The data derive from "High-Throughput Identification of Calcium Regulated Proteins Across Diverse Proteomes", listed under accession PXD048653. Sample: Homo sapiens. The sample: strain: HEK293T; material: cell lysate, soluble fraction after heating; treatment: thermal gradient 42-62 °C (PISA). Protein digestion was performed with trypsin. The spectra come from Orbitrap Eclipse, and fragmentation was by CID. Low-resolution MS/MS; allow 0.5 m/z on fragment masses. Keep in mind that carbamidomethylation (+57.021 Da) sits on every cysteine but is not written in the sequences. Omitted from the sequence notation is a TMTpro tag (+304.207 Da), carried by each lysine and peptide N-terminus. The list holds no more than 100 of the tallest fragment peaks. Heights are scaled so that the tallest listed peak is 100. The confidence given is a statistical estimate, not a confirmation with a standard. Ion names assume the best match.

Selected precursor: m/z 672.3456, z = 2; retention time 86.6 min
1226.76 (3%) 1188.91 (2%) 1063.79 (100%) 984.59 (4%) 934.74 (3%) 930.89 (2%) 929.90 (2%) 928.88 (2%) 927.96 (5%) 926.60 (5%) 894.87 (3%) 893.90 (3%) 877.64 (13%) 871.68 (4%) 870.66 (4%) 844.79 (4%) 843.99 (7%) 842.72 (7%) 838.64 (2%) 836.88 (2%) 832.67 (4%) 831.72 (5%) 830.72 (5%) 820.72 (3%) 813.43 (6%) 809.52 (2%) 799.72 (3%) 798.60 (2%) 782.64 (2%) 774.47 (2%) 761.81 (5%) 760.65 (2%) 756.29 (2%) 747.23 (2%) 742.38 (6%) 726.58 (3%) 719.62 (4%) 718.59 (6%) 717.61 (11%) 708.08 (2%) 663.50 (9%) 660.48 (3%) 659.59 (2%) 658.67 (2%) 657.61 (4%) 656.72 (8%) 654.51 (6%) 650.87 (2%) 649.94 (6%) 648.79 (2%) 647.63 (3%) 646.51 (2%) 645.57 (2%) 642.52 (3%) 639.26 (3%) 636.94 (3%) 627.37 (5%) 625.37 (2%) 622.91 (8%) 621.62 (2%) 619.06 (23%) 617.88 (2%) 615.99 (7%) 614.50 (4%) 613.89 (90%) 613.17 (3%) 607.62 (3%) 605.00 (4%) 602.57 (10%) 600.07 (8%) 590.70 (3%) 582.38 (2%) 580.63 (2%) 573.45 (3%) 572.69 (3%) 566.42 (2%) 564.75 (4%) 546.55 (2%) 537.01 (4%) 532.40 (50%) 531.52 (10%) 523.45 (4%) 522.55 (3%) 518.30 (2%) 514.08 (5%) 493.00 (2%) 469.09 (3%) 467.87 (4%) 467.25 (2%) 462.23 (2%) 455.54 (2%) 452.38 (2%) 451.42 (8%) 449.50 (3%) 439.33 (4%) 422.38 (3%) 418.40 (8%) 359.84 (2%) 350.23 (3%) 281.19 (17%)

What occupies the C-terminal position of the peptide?
V, valine.

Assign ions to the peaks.
m/z 281.19: y2 +YV
m/z 467.25: y4 +GE
m/z 627.37: y5 +C
m/z 742.38: y6 +D
m/z 813.43: y7 +A
m/z 926.60: y8 +I
m/z 418.40: b1 +I
m/z 531.52: b2 +I
m/z 602.57: b3 +A
m/z 717.61: b4 +D
m/z 877.64: b5 +C
m/z 1063.79: b7 +GE
m/z 1226.76: b8 +Y
m/z 663.50: p-H2O++
m/z 718.59: b4 13C

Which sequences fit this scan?
IIADCGEYV
Match confidence: 0.99

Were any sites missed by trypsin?
The peptide contains none.

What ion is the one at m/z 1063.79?
m/z 1063.79 is b7: the first 7 residues (IIADCGE), charge 1+.

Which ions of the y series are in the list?
y2, y4, y5, y6, y7 and y8.